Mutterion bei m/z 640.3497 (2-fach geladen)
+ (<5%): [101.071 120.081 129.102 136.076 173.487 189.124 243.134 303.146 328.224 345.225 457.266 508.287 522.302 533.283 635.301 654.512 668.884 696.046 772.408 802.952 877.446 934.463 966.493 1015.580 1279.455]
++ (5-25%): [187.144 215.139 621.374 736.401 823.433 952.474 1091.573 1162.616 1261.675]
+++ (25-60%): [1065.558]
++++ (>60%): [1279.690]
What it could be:
1. TLLESDLYRAV, confident
PTMs: none; Elemental formula: C57H94N14O19; Calculated mass: 1278.6820 Da; Precursor error: +2.2 ppm; Intensity explained: 91%; Observed mass: 1278.685 Da; Residues the ladder does not order: T1-L2
Peak assignments: 136.08: Y immonium, 187.14: a2, 189.12: y2, 215.14: b2, 243.13: internal LE, 328.22: b3, 345.23: y3, 457.27: b4, 508.29: y4, 533.28: y9²⁺, 621.37: y5, 736.40: y6, 772.41: b7, 823.43: y7, 934.46: y8-H2O, 952.47: y8, 1065.56: y9, 1091.57: b9, 1162.62: b10, 1279.69: precursor

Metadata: Organism(s): Homo sapiens. Sample conditions: run type: fraction series; strain: SK-N-MC expressing HLA-A*02:01; material: cells; health: Ewing sarcoma; treatment: untreated; extract: HLA class I peptides (bb7.2 immunoprecipitation); fraction: 6. Enzyme: none (no digestion step). Measurements were performed with Orbitrap Fusion as the instrument.